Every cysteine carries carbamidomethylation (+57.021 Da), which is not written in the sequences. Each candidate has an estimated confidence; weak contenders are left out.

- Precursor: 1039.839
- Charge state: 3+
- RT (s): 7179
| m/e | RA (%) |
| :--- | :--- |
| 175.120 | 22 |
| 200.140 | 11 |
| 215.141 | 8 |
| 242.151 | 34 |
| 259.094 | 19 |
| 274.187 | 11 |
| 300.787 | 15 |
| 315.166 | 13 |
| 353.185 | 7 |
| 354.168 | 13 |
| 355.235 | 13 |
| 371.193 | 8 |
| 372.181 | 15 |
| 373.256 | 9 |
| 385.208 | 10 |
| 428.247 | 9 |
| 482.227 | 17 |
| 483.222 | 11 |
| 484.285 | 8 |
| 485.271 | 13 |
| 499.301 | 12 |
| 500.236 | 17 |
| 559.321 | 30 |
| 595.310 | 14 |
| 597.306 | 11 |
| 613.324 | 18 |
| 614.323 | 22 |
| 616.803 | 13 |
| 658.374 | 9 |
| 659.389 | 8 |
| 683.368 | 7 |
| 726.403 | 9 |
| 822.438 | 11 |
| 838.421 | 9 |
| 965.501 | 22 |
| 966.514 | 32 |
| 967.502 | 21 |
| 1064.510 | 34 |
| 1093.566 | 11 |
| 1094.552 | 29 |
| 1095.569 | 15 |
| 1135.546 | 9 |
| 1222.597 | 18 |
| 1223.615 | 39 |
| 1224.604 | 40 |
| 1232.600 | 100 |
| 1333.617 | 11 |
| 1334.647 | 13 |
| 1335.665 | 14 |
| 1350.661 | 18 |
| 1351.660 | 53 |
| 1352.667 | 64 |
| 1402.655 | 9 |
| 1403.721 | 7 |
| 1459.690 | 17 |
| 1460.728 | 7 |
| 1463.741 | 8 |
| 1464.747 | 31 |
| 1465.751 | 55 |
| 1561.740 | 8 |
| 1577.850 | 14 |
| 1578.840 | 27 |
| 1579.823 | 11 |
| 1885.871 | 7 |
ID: AKDLGATIESYVSYCGGLPAPEHSDNPLR
Match confidence: 90%
Mods: only the fixed ones
Molecular formula: C135H209N37O46S
Share of listed intensity explained: 29%
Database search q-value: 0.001
Precursor neutral mass: 3116.495 Da
Order not fixed by the main ion series: A1-K2, A6-S13, Y14-L18, P21-E22, H23-S24, N26-L28
Peak labels:
175.120,y1
200.140,b2
242.151,internal LGA
315.166,b3
428.247,b4
485.271,b5
499.301,y4
597.306,y5-NH3
614.323,y5
616.803,y11 2+
838.421,y7
1064.510,y9
1135.546,y10
1232.600,y11
1335.665,b13
1459.690,y27 2+
1885.871,b18
Probably mixed in: EELQLLQEQGSYVGEVVR (2+), giving b2 259.094, y2 274.187, y3 373.256, b4 500.236, y5 559.321, b6 726.403, y9 965.501, y10 1093.566, y11 1222.597, y12 1350.661, y13 1463.741

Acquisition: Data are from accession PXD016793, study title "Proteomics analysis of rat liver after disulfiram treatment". Organism(s): Rattus norvegicus. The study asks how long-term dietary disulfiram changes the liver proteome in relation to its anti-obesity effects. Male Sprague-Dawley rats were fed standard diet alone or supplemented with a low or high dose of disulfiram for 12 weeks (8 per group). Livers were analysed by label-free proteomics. The sample: strain: Sprague-Dawley; material: liver; treatment: none (standard diet alone); dose: 0 mg/kg body weight; medium: standard diet; time: 12 weeks. Proteins were cut into peptides with trypsin. Tandem mass spectra were obtained on Q Exactive by means of HCD fragmentation.